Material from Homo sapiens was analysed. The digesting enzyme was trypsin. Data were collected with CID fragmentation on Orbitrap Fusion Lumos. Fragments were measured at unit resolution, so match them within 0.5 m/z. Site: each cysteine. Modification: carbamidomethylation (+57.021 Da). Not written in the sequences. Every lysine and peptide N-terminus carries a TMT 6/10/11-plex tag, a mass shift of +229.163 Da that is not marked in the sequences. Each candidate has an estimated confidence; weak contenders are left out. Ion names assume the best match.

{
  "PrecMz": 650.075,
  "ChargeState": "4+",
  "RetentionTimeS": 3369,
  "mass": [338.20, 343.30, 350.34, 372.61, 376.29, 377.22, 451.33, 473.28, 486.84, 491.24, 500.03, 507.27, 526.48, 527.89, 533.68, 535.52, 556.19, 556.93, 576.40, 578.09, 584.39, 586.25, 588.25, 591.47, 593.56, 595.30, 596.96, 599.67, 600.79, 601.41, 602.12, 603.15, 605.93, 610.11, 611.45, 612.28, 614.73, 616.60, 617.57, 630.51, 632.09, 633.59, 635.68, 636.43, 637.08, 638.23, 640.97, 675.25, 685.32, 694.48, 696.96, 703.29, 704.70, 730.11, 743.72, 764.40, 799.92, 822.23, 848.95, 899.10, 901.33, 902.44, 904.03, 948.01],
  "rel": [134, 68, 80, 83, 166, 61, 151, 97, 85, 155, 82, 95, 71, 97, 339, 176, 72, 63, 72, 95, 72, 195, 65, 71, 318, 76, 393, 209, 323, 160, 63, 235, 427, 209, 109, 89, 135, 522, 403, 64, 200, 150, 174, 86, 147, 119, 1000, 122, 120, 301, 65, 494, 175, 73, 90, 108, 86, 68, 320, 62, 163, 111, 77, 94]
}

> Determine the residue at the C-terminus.
That is lysine (K).

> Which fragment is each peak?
{"y1+ +K": 376.29, "y2+ +D": 491.24, "y3+ +S": 578.09, "y4+ +P": 675.25, "y4++": 338.20, "y7++ +GNS(+79.97)": 507.27, "y11++": 694.48, "y12++ +V": 743.72, "y14++ +PL": 848.95, "y16++ +PT": 948.01, "b5+": 703.29, "b7+ +PT": 901.33, "b10++ +PLV": 605.93, "b13++ +SET": 764.40, "y16-H3PO4++": 899.10, "b4-H2O+": 584.39, "b10-H2O++": 596.96, "a3+ or y2-H2O+": 473.28, "b5-H2O+ or y11-H2O++": 685.32, "y1+ isotope": 377.22, "b7+ isotope": 902.44}

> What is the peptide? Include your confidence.
PSSTTPTPLVSETGGNS(+79.97)PSDK
Confidence in the match: almost certain

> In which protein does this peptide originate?
Glutamine and serine-rich protein 1 (QSER1, Q2KHR3), residues 1195 to 1215.

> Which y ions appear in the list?
y1, y2, y3, y4, y7, y11, y12, y14 and y16.

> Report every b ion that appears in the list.
b5, b7, b10 and b13.

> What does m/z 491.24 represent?
That's y2+ at m/z 491.24, in other words the last 2 residues (DK), charge 1+.